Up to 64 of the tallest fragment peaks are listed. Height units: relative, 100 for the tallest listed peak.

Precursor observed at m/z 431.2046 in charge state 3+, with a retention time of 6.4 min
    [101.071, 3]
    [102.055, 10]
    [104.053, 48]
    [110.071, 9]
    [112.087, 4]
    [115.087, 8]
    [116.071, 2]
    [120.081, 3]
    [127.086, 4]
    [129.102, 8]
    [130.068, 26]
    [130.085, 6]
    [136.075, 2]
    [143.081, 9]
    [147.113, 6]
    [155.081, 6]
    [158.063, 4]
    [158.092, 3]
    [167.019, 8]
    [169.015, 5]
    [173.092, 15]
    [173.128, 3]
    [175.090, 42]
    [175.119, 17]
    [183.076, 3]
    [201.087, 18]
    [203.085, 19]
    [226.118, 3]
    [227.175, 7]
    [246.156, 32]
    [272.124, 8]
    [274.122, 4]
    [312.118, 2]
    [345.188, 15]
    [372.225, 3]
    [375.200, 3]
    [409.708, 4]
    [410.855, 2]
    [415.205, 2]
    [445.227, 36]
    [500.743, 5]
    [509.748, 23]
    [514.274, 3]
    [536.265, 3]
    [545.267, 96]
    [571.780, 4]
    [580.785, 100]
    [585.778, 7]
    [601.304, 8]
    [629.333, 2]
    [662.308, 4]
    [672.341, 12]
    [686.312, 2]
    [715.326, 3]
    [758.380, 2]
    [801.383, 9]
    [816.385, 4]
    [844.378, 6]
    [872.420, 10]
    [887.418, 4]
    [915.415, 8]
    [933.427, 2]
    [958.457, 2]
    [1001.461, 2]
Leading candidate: MAAEAEASREAR (prob. 99%)
Modified residues: none
Elemental formula: C50H86N18O20S
Precursor mass error: -5.2 ppm
Explained intensity: 78%
From protein: Stomatin (STOM, P27105)
Peaks accounted for:
- y1, 175.119
- y2, 246.156
- y3, 375.200
- y6++, 345.188
- y7++, 409.708
- y8++, 445.227
- y9++, 509.748
- y10++, 545.267
- y11++, 580.785
- b2, 203.085
- b3, 274.122
- y1-NH3, 158.092
- y4-NH3, 514.274
- y5-NH3, 601.304
- y6-NH3, 672.341
- y7-NH3, 801.383
- y8-NH3, 872.420
- y9-NH3, 1001.461
- y9-H2O++, 500.743
- y10-H2O++, 536.265
- y11-H2O++, 571.780
- a2, 175.090
- internal AA-CO, 115.087
- internal AA, 143.081
- internal AE-CO, 173.092
- internal AE-H2O, 183.076
- internal AE, 201.087
- internal AAE, 272.124
- Imm-E, 102.055
- Imm-M, 104.053
- Imm-R-NH3, 112.087

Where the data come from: Organism(s): Homo sapiens. Sample conditions: method: Q Exactive, LC-MS/MS. Note that fragmentation was by HCD.